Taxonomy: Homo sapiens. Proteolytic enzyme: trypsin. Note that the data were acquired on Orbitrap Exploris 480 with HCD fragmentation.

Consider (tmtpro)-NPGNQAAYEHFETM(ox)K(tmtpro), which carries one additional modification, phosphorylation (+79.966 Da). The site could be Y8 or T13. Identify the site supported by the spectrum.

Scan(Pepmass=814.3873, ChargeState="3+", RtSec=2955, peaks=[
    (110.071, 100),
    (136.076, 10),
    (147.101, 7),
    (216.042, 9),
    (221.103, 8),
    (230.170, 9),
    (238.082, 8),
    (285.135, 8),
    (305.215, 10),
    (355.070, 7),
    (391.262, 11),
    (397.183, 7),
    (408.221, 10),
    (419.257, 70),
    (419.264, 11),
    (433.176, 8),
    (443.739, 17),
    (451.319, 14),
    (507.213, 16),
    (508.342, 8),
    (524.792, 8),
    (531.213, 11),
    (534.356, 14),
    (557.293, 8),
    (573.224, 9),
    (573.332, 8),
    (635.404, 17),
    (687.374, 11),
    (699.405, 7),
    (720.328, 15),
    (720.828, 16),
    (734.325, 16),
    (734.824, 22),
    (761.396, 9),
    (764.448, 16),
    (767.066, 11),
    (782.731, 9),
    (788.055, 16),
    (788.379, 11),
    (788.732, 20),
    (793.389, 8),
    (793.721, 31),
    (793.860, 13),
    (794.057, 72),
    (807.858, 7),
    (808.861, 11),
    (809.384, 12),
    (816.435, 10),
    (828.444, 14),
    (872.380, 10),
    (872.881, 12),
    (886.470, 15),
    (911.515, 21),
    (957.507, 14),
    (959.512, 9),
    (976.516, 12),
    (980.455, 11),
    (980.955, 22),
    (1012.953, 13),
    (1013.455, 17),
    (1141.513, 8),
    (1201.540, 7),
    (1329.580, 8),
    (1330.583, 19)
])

The modification is located at Y8, i.e. (tmtpro)-NPGNQAAY(ph)EHFETM(ox)K(tmtpro). There is a fit between y3 at 699.405, y4 at 828.444 and b9 at 1329.580 and Y8, and none between y3 at 699.405, y4 at 828.444 and b9 at 1329.580 and T13.

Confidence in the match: very strong, 99%
Annotated peaks:
- 451.319: y1
- 699.405: y3
- 828.444: y4
- 419.257: b1
- 573.332: b3
- 687.374: b4
- 886.470: b6
- 957.507: b7
- 1329.580: b9
- 534.356: y2-CH4SO
- 635.404: y3-CH4SO
- 764.448: y4-CH4SO
- 911.515: y5-CH4SO
- 391.262: a1
- 397.183: int. PGNQ
- 110.071: imm H
- 136.076: imm Y
- 216.042: imm Y(ph)
- 305.215: tag ion